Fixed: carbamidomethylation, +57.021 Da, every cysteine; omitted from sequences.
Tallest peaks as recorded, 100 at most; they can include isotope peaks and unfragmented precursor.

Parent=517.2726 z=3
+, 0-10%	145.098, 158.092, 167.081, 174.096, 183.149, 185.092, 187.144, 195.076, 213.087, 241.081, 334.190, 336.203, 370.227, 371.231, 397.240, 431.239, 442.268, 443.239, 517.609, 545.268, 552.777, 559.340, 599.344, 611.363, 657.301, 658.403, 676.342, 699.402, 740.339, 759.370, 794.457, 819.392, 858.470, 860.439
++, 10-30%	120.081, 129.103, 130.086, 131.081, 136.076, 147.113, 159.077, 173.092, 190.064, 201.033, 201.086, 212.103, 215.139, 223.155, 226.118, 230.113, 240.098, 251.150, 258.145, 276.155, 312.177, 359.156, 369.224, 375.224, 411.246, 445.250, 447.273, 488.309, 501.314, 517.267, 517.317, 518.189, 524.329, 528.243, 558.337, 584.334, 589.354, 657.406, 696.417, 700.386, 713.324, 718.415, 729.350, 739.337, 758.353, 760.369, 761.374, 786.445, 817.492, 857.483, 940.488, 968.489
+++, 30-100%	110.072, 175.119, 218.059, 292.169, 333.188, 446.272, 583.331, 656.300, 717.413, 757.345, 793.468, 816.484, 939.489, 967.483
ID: [Acetyl]-AREEQTPLHIASR
Match probability: 40%
Assignments:
- 110.072: immonium H
- 446.272: y4
- 583.331: y5
- 967.483: b8
- 757.345: b6
- 333.188: y3
- 793.468: y7
- 175.119: y1
- 292.169: y5^2+
- 656.300: b5
- 939.489: a8
- 968.489: b8 M+1
- 159.077: internal-AS
- 528.243: b4
- 584.334: y5 M+1
- 696.417: y6
- 758.353: b6 M+1
- 230.113: internal-QT
- 739.337: b6-H2O
- 131.081: internal-AS-CO
- 359.156: internal-EQT
- 940.488: a8 M+1
- 223.155: internal-LH-CO
- 447.273: y4 M+1
- 251.150: internal-LH
- 729.350: a6
- 212.103: internal-QT-H2O
- 657.301: b5 M+1
- 397.240: y7^2+
- 740.339: b6-H2O M+1
- 552.777: b9^2+
- 158.092: y1-NH3
- 334.190: y3 M+1

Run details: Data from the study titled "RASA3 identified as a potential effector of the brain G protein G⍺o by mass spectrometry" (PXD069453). The sample under study is from Mus musculus. Experimental condition: material: whole brain lysate immunoprecipitate; treatment: anti-Gαo IP, GDP; dose: 100 µM nucleotide; extract: gel plug in-gel tryptic digest. Digestion was done with trypsin. Instrument = Q Exactive Plus; fragmentation = HCD.